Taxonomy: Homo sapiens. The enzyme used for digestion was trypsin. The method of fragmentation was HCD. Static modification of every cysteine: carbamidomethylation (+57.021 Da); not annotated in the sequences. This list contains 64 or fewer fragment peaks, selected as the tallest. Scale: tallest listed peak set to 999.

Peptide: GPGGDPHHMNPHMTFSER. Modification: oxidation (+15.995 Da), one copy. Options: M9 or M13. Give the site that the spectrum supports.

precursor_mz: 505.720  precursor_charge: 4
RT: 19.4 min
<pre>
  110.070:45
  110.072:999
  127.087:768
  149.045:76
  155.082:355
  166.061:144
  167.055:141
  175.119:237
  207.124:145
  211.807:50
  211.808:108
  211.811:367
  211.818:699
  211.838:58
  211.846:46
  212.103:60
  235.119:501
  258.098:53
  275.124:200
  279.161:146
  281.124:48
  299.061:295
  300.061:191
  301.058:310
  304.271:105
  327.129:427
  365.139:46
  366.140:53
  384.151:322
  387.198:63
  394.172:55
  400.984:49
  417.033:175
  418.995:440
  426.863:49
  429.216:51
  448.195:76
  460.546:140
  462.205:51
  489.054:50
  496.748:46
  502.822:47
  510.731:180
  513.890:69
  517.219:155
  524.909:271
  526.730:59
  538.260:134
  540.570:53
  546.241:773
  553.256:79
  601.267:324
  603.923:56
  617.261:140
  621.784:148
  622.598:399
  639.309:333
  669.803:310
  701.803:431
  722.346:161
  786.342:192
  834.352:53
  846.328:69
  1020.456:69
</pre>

M13 bears the modification, and the peptide is GPGGDPHHMNPHM(ox)TFSER. Modification at M13 explains y8²⁺ at 510.731, y6 at 786.342 and y8 at 1020.456; modification at M9 does not.

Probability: 99%
Identified fragments:
| m/z | ion |
|---|---|
| 110.07 | imm. H |
| 127.09 | a2 |
| 155.08 | b2 |
| 175.12 | y1 |
| 207.12 | PH-CO internal |
| 212.10 | b3 |
| 235.12 | PH internal |
| 275.12 | HH internal |
| 327.13 | PGGD internal |
| 366.14 | b5-H2O |
| 384.15 | b5 |
| 462.21 | y7²⁺ |
| 510.73 | y8²⁺ |
| 513.89 | y12³⁺ |
| 538.26 | y4 |
| 546.24 | y13³⁺ |
| 617.26 | PHHMN internal |
| 622.60 | y16³⁺ |
| 639.31 | y5 |
| 669.80 | y11-CH4SO²⁺ |
| 701.80 | y11²⁺ |
| 722.35 | y6-CH4SO |
| 786.34 | y6 |
| 1020.46 | y8 |